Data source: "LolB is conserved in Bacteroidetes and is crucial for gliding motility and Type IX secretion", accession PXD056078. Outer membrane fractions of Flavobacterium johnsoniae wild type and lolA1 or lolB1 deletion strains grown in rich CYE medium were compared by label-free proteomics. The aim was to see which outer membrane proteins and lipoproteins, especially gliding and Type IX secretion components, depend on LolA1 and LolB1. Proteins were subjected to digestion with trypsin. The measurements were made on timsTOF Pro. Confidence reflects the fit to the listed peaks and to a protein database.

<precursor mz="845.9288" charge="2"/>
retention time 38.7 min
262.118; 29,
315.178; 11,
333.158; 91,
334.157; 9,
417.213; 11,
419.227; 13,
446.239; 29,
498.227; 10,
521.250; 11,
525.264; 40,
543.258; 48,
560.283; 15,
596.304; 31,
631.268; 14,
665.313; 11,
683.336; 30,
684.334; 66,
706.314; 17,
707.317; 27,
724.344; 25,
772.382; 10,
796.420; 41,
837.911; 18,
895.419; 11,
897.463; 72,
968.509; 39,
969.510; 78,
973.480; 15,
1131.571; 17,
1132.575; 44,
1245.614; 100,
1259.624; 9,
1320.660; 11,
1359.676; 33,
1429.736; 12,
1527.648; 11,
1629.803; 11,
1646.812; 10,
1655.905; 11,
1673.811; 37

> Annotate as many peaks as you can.
b2+	262.118
b3+	333.158
b4+	446.239
y5+	525.264
b5-NH3+	543.258
b5+	560.283
y6+	596.304
y7+	683.336
b6-NH3+	706.314
y15++	772.382
y8+	796.420
b8+	895.419
y9+	897.463
y10+	968.509
y11+	1131.571
y12+	1245.614
y14+	1429.736

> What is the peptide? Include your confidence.
#1 FNAINYATISAYGGTK | secure

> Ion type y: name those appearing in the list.
y5, y6, y7, y8, y9, y10, y11, y12, y14 and y15.

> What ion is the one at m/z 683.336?
The peak at m/z 683.336 belongs to y7+, i.e. the last 7 residues (SAYGGTK), charge 1+.

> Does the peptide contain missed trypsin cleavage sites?
Missed cleavages: none.

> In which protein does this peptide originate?
Carboxypeptidase-like regulatory domain-containing protein (Fjoh_0129, A5FNP6), residues 506 to 521.